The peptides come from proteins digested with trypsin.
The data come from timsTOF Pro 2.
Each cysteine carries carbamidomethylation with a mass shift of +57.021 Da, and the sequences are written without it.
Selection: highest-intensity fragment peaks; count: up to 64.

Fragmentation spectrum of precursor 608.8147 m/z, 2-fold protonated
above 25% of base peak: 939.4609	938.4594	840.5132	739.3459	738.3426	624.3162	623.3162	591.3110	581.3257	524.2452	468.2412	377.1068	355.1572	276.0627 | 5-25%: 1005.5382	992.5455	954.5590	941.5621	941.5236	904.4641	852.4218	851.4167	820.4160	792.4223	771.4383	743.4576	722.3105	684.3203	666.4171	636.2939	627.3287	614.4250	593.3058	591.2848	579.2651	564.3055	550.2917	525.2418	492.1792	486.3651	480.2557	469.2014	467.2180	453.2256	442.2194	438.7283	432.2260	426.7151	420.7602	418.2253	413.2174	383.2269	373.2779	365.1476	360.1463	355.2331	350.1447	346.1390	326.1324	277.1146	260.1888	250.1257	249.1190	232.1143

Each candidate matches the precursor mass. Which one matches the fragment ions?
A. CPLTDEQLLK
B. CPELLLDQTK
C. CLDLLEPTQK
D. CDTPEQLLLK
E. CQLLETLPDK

Final answer: D, CDTPEQLLLK. Tally of matched b and y ions: 1 for A, 0 for B, 0 for C, 9 for D and 0 for E.

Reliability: confident, 99%
Assigned peaks:
373.2779	y3
486.3651	y4
614.4250	y5
743.4576	y6
840.5132	y7
420.7602	y7(2+)
941.5621	y8
276.0627	b2
377.1068	b3